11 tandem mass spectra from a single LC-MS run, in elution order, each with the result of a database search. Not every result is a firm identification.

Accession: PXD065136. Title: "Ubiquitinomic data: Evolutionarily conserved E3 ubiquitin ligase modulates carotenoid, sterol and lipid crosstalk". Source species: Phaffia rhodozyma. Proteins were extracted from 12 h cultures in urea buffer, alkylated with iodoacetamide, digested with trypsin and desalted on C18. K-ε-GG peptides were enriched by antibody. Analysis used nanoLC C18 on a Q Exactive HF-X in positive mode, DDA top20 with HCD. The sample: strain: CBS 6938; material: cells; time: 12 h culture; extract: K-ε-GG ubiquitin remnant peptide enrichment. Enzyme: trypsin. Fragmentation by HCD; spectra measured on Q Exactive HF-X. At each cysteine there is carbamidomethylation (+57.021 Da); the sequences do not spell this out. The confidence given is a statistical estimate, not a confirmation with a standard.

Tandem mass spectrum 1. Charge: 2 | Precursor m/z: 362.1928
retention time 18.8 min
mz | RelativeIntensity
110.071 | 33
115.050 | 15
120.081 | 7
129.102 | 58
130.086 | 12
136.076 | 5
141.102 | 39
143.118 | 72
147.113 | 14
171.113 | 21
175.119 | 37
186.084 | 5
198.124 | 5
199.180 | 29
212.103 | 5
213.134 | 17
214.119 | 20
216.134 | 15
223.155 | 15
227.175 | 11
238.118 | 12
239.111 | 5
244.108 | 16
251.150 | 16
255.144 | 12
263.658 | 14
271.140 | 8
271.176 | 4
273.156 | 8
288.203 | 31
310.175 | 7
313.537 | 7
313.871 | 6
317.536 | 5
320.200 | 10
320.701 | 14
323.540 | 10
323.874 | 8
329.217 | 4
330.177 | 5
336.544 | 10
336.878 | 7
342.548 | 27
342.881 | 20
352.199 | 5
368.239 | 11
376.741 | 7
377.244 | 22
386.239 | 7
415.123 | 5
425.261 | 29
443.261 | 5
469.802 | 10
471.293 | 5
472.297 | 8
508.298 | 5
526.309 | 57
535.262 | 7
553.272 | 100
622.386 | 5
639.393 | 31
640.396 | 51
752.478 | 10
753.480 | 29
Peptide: AVGSFSR, probability 0.55
Identified fragments: 120.08 = imm(F) | 143.12 = a2 | 171.11 = b2 | 175.12 = y1 | 535.26 = y5-18 | 553.27 = y5

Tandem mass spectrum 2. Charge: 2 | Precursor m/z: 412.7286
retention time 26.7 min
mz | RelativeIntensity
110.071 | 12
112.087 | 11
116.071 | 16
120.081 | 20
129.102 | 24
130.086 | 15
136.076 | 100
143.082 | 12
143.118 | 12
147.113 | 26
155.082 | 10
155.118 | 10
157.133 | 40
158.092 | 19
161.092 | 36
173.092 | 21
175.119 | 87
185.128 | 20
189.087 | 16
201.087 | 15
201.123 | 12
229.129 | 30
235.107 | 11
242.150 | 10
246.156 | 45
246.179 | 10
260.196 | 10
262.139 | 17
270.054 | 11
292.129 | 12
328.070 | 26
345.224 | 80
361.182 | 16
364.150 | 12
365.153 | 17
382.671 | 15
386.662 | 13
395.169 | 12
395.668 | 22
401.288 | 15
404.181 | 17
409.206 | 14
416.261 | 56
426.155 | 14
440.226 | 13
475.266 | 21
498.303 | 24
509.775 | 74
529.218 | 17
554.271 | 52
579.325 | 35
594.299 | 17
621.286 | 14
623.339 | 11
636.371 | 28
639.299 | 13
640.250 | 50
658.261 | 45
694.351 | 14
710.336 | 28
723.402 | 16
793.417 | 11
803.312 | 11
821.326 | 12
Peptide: TSSGFVVK, probability 0.90
Bonds covered: 4 of 7
Source protein: Nonmuscle myosin heavy chain b (A0A0F7SKE8)
Residues whose order the peaks leave open: S3-V6
Identified fragments: 120.08 = imm(F) | 129.10 = y1-18 | 130.09 = y1-17 | 147.11 = y1 | 161.09 = a2 | 189.09 = b2 | 246.18 = y2 | 636.37 = y6 | 723.40 = y7

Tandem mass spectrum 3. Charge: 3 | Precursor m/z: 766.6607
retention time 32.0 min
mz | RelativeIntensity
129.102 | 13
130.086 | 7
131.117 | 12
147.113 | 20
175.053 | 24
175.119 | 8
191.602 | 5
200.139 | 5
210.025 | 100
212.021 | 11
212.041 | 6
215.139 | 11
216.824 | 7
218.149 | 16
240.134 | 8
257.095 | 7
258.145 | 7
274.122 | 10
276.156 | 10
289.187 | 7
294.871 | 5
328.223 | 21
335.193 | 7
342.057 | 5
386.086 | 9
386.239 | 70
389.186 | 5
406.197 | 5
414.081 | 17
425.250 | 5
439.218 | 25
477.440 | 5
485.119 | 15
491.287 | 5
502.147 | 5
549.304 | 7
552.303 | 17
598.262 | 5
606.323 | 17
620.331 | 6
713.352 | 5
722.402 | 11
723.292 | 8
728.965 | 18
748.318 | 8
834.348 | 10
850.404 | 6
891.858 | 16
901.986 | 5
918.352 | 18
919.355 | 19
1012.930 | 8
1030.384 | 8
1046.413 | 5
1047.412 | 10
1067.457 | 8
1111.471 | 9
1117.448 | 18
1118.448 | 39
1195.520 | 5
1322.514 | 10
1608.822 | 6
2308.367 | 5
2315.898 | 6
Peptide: ICK(gg)DGDWNGAGCHTNYSTK, probability 0.90
Bonds covered: 11 of 18
Source protein: Glutamine synthetase (A0A0F7SH52)
Residues whose order the peaks leave open: G5-D6, W7-N8, G9-A10, G11-C12, T14-Y16, S17-T18
Identified fragments: 129.10 = y1-18 | 130.09 = y1-17 | 147.11 = y1 | 274.12 = b2 | 335.19 = y3 | 598.26 = y11^2 | 713.35 = y6 | 728.97 = y18^3 | 748.32 = y13^2 | 834.35 = y15^2 | 850.40 = y7 | 891.86 = y16^2 | 1012.93 = y17^2 | 1067.46 = y9 | 1195.52 = y11

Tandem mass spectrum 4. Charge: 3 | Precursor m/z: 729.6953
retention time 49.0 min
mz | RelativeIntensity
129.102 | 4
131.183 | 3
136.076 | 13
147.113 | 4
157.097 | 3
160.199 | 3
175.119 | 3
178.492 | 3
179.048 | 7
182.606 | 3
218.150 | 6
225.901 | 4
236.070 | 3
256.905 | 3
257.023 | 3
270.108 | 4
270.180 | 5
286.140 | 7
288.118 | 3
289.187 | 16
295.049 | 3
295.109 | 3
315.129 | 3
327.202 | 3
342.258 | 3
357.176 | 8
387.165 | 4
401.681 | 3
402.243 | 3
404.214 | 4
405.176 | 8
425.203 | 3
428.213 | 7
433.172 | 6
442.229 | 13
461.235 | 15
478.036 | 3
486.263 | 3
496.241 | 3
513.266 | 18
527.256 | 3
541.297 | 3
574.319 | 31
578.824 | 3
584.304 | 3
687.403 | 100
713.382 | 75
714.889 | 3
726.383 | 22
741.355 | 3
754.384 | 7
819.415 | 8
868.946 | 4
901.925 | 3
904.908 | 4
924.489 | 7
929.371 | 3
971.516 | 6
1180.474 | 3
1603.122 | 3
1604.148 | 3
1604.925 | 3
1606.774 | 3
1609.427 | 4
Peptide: EGTYVGEPSTK(gg)GLGGLGGHEK, probability 0.90
Bonds covered: 8 of 20
Source protein: Lipid phosphate phosphatase and related enzymes of the PAP2 family (A0A0F7SKI7)
Residues whose order the peaks leave open: E1-T3, G6-E7, P8-K11, G12-L13, G14-L16, G17-E20
Identified fragments: 129.10 = y1-18 | 136.08 = imm(Y) | 147.11 = y1 | 270.11 = b3-18 | 288.12 = b3 | 433.17 = b4-18 | 527.26 = y5 | 726.38 = y14^2 | 754.38 = y8 | 819.42 = y16^2 | 868.95 = y17^2 | 924.49 = y10

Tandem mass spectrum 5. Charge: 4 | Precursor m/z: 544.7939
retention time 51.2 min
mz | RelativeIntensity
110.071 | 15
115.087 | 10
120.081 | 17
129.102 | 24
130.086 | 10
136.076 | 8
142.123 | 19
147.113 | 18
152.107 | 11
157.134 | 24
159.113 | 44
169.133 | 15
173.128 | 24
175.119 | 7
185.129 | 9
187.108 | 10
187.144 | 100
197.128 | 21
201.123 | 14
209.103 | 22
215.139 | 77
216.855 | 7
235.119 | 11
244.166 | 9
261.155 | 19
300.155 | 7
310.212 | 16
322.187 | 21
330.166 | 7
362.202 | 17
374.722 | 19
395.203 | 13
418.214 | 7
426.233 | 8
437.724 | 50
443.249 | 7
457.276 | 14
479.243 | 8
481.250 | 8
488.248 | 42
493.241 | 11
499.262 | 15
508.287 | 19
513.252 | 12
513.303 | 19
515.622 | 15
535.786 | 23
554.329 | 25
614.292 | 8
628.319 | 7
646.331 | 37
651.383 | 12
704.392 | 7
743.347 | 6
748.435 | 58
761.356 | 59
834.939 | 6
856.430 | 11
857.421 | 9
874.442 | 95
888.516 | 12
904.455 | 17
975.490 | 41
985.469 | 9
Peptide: SVAHLPSTSSNPHIPPPPVNK, probability 0.90
Bonds covered: 9 of 20
Source protein: Uncharacterized protein (A0A0F7SM07)
Residues whose order the peaks leave open: S1-V2, A3-H4, P6-I14, P18-V19
Identified fragments: 110.07 = imm(H) | 129.10 = y1-18 | 130.09 = y1-17 | 147.11 = y1 | 159.11 = a2 | 187.11 = b2 | 261.16 = y2 | 322.19 = internal AHL | 374.72 = y7^2 | 395.20 = b4 | 457.28 = y4 | 508.29 = b5 | 554.33 = y5 | 651.38 = y6 | 748.44 = y7 | 834.94 = y16^2

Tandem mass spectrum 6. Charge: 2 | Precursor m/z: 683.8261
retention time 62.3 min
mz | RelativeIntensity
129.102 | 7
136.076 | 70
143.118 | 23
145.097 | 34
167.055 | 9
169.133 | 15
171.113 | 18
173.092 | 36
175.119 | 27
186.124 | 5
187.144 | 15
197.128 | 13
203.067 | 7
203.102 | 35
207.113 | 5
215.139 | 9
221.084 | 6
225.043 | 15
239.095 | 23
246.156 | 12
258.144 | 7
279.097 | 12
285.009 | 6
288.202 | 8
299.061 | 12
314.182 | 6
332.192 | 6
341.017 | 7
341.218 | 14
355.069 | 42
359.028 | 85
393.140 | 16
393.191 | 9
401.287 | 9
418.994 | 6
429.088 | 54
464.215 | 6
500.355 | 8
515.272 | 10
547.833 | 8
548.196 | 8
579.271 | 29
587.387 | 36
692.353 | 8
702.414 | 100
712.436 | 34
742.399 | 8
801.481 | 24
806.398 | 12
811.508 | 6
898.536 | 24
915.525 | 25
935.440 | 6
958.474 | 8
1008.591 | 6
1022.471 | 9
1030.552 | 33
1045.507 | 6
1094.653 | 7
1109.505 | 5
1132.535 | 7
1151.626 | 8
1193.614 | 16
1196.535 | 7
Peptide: GLSSSENIWM(ox)AR, probability 0.90
Bonds covered: 10 of 11
Source protein: Elongation factor 3 (A0A0F7SH72)
Residues whose order the peaks leave open: G1-L2
Identified fragments: 143.12 = a2 | 171.11 = b2 | 175.12 = y1 | 246.16 = y2 | 258.14 = b3 | 393.19 = y3 | 515.27 = y4-64 | 579.27 = y4 | 692.35 = y5 | 742.40 = y6-64 | 806.40 = y6 | 935.44 = y7 | 958.47 = y8-64 | 1022.47 = y8 | 1045.51 = y9-64 | 1109.51 = y9 | 1132.54 = y10-64 | 1196.54 = y10
Probable co-eluting peptide: SDAPVSVPLAVGQK, 2+, precursor 684.38. Ions: 203.07 = b2 | 332.19 = y3 | 712.44 = y7 | 811.51 = y8 | 898.54 = y9 | 1094.65 = y11

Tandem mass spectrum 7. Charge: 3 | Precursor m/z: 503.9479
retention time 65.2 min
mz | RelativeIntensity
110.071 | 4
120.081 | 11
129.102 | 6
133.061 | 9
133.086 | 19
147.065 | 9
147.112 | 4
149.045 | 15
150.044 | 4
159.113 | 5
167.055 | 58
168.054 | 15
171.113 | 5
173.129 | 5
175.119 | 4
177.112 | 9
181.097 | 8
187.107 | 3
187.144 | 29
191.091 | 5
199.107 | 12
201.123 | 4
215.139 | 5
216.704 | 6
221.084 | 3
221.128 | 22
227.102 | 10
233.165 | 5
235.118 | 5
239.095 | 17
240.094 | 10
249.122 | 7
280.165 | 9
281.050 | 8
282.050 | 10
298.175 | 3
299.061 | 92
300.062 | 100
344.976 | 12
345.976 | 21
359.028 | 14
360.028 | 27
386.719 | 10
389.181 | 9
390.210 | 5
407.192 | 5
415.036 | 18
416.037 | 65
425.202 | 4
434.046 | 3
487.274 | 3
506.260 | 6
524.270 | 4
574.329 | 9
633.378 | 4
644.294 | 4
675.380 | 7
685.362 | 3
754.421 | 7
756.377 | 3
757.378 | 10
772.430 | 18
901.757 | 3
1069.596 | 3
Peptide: TIPEPTVPTAIQSR, probability 0.90
Bonds covered: 7 of 13
Source protein: peptide-methionine (S)-S-oxide reductase (A0A0F7SU22)
Residues whose order the peaks leave open: T1-I2, P3-E4, P5-V7, A10-I11, Q12-S13
Identified fragments: 175.12 = y1 | 187.14 = a2 | 215.14 = b2 | 386.72 = y7^2 | 390.21 = y3 | 574.33 = y5 | 675.38 = y6 | 754.42 = y7-18 | 772.43 = y7 | 1069.60 = y10

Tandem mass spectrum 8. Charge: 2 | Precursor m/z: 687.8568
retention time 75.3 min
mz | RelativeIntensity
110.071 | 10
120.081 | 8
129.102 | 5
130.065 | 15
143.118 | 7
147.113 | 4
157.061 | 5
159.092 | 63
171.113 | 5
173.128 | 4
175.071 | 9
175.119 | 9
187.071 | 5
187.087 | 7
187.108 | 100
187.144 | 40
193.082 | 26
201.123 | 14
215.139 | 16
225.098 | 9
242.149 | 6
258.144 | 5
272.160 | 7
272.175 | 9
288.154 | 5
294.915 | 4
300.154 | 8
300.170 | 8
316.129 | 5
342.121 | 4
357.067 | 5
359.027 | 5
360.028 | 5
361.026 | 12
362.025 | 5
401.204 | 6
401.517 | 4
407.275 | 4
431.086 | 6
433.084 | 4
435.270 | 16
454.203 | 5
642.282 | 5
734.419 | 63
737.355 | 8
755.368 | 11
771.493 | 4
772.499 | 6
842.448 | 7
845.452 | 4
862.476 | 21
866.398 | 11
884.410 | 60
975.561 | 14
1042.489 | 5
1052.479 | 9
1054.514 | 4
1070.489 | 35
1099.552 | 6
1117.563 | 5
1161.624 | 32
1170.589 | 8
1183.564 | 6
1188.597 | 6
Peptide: ALLHPYFSTSAPA, probability 0.90
Bonds covered: 4 of 12
Source protein: Cyclin-dependent kinase 1 (A0A0F7SUX0)
Residues whose order the peaks leave open: A1-H4, P5-F7, S8-S10, P12-A13
Identified fragments: 110.07 = imm(H) | 120.08 = imm(F) | 187.11 = y2 | 258.14 = y3 | 407.28 = a4 | 435.27 = b4 | 842.45 = b7 | 1099.55 = b10-18 | 1117.56 = b10 | 1170.59 = b11-18 | 1188.60 = b11
Probable co-eluting peptide: TLGELQPSYVIR, 2+, precursor 688.38. Ions: 175.12 = y1 | 215.14 = b2 | 272.16 = b3 | 401.20 = b4 | 734.42 = y6 | 862.48 = y7 | 975.56 = y8 | 1161.62 = y10

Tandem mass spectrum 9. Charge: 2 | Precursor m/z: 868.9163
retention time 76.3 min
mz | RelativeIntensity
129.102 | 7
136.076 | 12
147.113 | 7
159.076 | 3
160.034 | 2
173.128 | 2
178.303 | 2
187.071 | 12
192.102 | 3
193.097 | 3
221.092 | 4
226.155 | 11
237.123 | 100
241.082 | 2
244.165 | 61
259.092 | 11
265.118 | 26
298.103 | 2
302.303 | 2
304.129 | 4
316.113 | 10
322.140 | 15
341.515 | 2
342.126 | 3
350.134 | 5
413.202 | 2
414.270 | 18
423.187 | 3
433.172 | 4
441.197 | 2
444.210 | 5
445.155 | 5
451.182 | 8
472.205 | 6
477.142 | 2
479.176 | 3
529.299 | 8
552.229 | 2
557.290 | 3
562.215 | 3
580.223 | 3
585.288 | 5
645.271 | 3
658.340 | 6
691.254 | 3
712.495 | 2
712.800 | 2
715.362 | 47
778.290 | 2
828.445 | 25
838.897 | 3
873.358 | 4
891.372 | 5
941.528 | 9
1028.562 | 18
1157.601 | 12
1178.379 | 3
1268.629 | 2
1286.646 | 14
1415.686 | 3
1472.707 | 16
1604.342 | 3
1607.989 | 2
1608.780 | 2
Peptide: TYGEEESLIGEDGLPK, probability 0.99
Bonds covered: 13 of 15
Source protein: Diphosphomevalonate decarboxylase (A0A0F7SN57)
Residues whose order the peaks leave open: T1-Y2, G13-L14
Identified fragments: 129.10 = y1-18 | 136.08 = imm(Y) | 147.11 = y1 | 159.08 = internal GE-28 | 187.07 = internal GE | 193.10 = internal YG-28 | 221.09 = internal YG | 226.16 = y2-18 | 237.12 = a2 | 241.08 = internal EE-18 | 244.17 = y2 | 259.09 = internal EE | 265.12 = b2 | 298.10 = internal GEE-18 | 304.13 = b3-18 | 316.11 = internal GEE | 322.14 = b3 | 350.13 = internal YGE | 414.27 = y4 | 423.19 = a4 | 433.17 = b4-18 | 445.16 = internal GEEE | 451.18 = b4 | 479.18 = internal YGEE | 529.30 = y5 | 552.23 = a5 | 562.22 = b5-18 | 580.22 = b5 | 658.34 = y6 | 691.25 = b6-18 | 715.36 = y7 | 778.29 = b7-18 | 828.45 = y8 | 891.37 = b8-18 | 941.53 = y9 | 1028.56 = y10 | 1157.60 = y11 | 1268.63 = y12-18 | 1286.65 = y12 | 1415.69 = y13 | 1472.71 = y14

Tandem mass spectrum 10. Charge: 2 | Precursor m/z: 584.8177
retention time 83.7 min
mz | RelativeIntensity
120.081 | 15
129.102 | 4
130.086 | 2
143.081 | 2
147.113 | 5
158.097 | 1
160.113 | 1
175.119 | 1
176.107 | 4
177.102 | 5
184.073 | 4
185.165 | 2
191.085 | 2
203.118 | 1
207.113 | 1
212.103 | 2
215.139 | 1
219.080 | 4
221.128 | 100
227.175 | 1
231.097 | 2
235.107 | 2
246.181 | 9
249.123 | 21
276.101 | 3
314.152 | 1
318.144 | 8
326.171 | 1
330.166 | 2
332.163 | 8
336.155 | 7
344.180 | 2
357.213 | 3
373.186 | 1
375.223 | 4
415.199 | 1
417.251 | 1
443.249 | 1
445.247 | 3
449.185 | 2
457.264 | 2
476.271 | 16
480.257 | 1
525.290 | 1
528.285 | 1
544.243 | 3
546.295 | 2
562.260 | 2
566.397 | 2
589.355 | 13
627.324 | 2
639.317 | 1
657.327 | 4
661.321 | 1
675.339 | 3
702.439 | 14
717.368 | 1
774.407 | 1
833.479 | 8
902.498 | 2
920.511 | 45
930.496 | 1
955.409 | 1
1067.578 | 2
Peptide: TFSMLITEVK, probability 0.99
Bonds covered: 9 of 9
Source protein: Puromycin-sensitive aminopeptidase and related aminopeptidases (A0A0F7SL58)
Residues whose order the peaks leave open: none
Identified fragments: 120.08 = imm(F) | 129.10 = y1-18 | 130.09 = y1-17 | 147.11 = y1 | 191.09 = internal SM-28 | 207.11 = internal FS-28 | 215.14 = internal IT | 219.08 = internal SM | 221.13 = a2 | 227.18 = internal LI | 231.10 = internal TE | 235.11 = internal FS | 246.18 = y2 | 249.12 = b2 | 314.15 = internal SML-18 | 318.14 = b3-18 | 326.17 = internal ITE-18 | 330.17 = internal TEV | 332.16 = internal SML | 336.16 = b3 | 344.18 = internal ITE | 357.21 = y3-18 | 375.22 = y3 | 443.25 = internal ITEV | 445.25 = internal SMLI | 449.19 = b4-18 | 457.26 = internal LITE | 476.27 = y4 | 525.29 = y9-18^2 | 589.36 = y5 | 702.44 = y6 | 833.48 = y7 | 902.50 = y8-18 | 920.51 = y8 | 1067.58 = y9

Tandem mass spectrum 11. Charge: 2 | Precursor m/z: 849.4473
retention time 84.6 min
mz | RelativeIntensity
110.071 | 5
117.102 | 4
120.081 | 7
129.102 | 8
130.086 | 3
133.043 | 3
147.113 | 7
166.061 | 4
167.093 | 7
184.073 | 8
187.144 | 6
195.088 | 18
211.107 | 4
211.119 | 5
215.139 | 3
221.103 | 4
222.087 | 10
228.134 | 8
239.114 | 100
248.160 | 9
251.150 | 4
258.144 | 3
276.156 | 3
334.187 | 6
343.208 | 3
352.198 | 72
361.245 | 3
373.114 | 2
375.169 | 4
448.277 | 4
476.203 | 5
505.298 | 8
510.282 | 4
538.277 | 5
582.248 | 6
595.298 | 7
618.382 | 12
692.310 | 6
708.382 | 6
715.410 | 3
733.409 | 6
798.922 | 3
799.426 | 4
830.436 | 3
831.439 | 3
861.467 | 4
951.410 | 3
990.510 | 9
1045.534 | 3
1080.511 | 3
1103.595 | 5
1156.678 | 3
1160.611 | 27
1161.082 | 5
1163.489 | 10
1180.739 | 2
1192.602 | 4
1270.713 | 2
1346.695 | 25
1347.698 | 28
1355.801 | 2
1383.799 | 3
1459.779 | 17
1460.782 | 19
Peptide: THLWGIEQDLGSLTK, probability 0.99
Bonds covered: 14 of 14
Source protein: Uncharacterized protein (A0A0F7SS03)
Residues whose order the peaks leave open: none
Identified fragments: 110.07 = imm(H) | 129.10 = y1-18 | 130.09 = y1-17 | 147.11 = y1 | 187.14 = internal LT-28 | 211.12 = a2 | 215.14 = internal LT | 221.10 = b2-18 | 239.11 = b2 | 248.16 = y2 | 251.15 = internal HL | 258.14 = internal LGS | 334.19 = b3-18 | 352.20 = b3 | 361.25 = y3 | 448.28 = y4 | 505.30 = y5 | 510.28 = a4 | 538.28 = b4 | 595.30 = b5 | 618.38 = y6 | 708.38 = b6 | 733.41 = y7 | 798.92 = y14^2 | 799.43 = y14^2 isotope | 861.47 = y8 | 990.51 = y9 | 1080.51 = b9 | 1103.60 = y10 | 1160.61 = y11 | 1346.70 = y12 | 1347.70 = y12 isotope | 1459.78 = y13 | 1460.78 = y13 isotope
Probable co-eluting peptide: VQSLLERPVTFLPDCVGEETEK, 3+, precursor 849.43. Ions: 228.13 = b2 | 276.16 = y2 | 692.31 = y6 | 951.41 = y8 | 1163.49 = y10 | 1270.71 = b11 | 1383.80 = b12